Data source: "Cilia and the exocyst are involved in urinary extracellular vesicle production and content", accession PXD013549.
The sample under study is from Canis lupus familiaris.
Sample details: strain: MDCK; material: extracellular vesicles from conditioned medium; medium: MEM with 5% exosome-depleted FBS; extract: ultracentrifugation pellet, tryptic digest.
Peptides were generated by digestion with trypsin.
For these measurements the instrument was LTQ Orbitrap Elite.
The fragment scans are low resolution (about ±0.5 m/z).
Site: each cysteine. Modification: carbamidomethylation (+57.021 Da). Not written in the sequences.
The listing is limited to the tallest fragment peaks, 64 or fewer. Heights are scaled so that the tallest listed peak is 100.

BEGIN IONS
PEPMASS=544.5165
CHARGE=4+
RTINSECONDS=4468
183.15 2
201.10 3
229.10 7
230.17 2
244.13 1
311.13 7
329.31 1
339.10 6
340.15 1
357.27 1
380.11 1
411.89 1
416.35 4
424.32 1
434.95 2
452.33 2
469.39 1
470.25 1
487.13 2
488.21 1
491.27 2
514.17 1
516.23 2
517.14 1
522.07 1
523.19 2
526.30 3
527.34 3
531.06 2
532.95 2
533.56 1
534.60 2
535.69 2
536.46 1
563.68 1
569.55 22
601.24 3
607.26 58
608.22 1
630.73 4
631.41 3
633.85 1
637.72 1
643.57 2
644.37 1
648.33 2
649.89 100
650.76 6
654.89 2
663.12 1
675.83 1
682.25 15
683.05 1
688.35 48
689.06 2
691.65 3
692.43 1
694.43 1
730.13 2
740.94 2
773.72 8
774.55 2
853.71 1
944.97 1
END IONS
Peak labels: 730.13 y11^2; 773.72 y12^2 +S; 569.55 y13^3 +C; 607.26 y14^3 +L; 649.89 y16^3 +GA; 688.35 y17^3 +D; 229.10 b2 +LD; 491.27 b9^2; 682.25 y17-18^3; 339.10 b4-18; 201.10 a2
Top hit: LDGALCSYTEKDKQDYLR
Assignment confidence: 99%
Formula: C93H147N25O33S; Monoisotopic mass: 2174.0314 Da; Precursor error: +2.5 ppm; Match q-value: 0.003; Precursor neutral mass: 2174.037 Da